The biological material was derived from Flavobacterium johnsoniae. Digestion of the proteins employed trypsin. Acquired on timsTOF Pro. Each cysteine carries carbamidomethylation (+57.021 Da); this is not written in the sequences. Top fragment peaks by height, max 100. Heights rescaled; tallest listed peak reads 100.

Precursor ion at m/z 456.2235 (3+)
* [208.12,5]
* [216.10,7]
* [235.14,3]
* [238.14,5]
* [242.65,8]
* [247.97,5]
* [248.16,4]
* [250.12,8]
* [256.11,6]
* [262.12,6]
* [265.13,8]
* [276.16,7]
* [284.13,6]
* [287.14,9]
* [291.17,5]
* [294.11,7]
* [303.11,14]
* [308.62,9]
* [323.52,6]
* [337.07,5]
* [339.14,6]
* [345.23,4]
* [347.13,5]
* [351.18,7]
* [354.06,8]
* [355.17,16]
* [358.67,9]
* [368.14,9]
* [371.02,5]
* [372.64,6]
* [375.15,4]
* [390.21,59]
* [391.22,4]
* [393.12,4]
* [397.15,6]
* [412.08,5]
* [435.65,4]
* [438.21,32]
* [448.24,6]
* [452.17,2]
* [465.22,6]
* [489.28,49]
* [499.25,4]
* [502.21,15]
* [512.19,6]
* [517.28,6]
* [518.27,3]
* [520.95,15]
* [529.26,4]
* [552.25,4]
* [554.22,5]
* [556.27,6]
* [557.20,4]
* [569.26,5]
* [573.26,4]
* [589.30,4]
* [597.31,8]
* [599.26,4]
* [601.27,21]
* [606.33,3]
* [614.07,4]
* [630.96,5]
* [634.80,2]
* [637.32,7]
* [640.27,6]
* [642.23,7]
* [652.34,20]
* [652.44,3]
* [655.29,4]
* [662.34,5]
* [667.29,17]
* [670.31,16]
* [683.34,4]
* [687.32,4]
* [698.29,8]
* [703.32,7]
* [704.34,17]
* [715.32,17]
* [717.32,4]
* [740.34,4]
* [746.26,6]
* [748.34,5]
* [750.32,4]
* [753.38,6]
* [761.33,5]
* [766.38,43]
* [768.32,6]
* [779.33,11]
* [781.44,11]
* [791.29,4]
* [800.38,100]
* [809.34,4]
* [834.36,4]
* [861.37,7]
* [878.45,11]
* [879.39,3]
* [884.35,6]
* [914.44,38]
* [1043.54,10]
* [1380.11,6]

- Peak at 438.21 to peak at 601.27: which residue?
  A residue mass of 163.06, that of tyrosine (Y), matches the observed gap of 163.06.

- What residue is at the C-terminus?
  R = arginine.

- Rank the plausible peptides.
  VHNSYNYVNTR [very high, 99%]

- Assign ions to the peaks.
  276.16 is y2+, 351.18 is b3+, 390.21 is y3+, 438.21 is b4+, 465.22 is y7++, 489.28 is y4+, 601.27 is b5+, 652.34 is y5+, 687.32 is a6+, 698.29 is b6-NH3+, 715.32 is b6+, 766.38 is y6+

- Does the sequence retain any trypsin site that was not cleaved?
  There are none.

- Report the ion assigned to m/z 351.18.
  Ion: b3+. m/z: 351.18. Corresponds to the first 3 residues (VHN), charge 1+.

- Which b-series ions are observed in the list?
  b3, b4, b5 and b6.

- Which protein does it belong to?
  DUF3300 domain-containing protein (BKM63_23170, A0A1J7CDX0), residues 193 to 203 (shared; other genes: 1).